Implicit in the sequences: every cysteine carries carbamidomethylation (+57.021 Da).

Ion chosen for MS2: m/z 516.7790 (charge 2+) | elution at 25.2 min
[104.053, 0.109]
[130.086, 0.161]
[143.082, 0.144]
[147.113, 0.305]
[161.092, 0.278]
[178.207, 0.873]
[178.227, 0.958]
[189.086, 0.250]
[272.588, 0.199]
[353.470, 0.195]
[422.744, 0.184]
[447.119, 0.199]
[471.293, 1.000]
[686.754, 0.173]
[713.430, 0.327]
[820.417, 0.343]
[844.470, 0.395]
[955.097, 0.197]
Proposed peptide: STMK[+114.0429]PVQK
Chance of being right: 0.99
Close rivals: none found
Mods: a diglycine remnant of ubiquitin on K4; Elemental formula: C43H77N13O14S; Mass error: +0.1 ppm; Bond coverage: 4 of 7; Order not fixed by the main ion series: S1-T2, P5-Q7
Identified fragments: 471.293 y4 | 844.470 y6 | 713.430 y5 | 147.113 y1 | 161.092 a2 | 189.086 b2 | 130.086 y1-NH3 | 104.053 immonium M

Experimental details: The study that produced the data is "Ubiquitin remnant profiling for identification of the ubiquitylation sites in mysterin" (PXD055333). The sample material stems from Homo sapiens. Digestion protease: trypsin. The instrument in this experiment was Orbitrap Fusion Lumos; ions were fragmented by HCD.